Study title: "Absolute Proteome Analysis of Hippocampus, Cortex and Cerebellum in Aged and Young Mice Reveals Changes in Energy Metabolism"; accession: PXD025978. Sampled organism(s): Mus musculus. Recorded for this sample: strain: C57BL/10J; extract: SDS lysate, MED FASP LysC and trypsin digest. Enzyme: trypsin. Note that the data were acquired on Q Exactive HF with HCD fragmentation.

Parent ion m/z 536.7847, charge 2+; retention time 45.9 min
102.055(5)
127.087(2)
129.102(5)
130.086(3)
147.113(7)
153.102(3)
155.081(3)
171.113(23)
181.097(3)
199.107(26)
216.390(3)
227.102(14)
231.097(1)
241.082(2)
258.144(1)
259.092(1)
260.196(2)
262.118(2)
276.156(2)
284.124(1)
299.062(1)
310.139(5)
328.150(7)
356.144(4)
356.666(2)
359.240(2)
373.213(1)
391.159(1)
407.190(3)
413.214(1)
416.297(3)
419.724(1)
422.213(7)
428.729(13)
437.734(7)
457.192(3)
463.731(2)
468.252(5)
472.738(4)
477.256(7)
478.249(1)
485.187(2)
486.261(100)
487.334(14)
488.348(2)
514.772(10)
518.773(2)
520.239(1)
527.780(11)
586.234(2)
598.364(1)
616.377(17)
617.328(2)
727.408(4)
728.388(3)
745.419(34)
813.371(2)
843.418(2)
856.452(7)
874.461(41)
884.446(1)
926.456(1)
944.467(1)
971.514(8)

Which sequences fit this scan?
TPEEEARLK
Estimated confidence: 99%
Also possible: none

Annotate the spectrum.
y1 (147.113), y2 (260.196), y3 (416.297), y4 (487.334), y5 (616.377), y6 (745.419), y6++ (373.213), y7 (874.461), y7++ (437.734), y8 (971.514), y8++ (486.261), b2 (199.107), b3 (328.150), b4 (457.192), b5 (586.234), b7 (813.371), b7++ (407.190), b8 (926.456), b8++ (463.731), y1-H2O (129.102), y1-NH3 (130.086), y5-H2O (598.364), y6-H2O (727.408), y6-NH3 (728.388), y7-H2O (856.452), y7-H2O++ (428.729), y8-H2O++ (477.256), b2-H2O (181.097), b3-H2O (310.139), a2 (171.113), parent-H2O++ (527.780), int(PE) (227.102), int(EE-CO) (231.097), int(EE-H2O) (241.082), int(EE) (259.092), int(PEE) (356.144), int(PEEE) (485.187), immonium E (102.055)

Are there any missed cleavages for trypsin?
The chain stayed uncut after R7, which makes 1.

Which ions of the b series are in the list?
b2, b3, b4, b5, b7 and b8.

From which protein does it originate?
L-lactate dehydrogenase A chain (Ldha, P06151), residues 309 to 317.